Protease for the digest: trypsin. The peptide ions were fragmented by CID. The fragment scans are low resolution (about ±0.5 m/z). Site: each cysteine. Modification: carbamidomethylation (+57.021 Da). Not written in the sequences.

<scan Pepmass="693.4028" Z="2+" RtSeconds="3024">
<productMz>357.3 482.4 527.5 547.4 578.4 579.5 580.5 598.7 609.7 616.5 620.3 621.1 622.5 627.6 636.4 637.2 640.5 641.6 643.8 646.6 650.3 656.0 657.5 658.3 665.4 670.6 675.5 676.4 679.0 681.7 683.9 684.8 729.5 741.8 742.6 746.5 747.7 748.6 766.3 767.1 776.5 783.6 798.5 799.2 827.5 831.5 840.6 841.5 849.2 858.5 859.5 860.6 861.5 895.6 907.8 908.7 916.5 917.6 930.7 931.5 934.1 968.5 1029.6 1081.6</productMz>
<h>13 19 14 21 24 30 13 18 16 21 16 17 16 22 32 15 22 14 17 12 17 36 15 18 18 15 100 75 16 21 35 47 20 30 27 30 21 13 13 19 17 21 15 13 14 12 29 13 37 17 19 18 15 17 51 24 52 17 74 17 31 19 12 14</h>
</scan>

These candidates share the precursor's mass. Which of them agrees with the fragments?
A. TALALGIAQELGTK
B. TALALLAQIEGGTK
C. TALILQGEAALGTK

A (TALALGIAQELGTK). Looking at matched b and y ions, we get 11 for A, 5 for B and 4 for C.

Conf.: high
Annotation: {"547.4": "y5", "675.5": "y6", "746.5": "y7", "859.5": "y8", "916.5": "y9", "1029.6": "y10", "357.3": "b4", "527.5": "b6", "640.5": "b7", "968.5": "b10", "1081.6": "b11", "657.5": "y6-18", "622.5": "b7-18", "684.8": "prec-18^2+", "917.6": "y9 iso1"}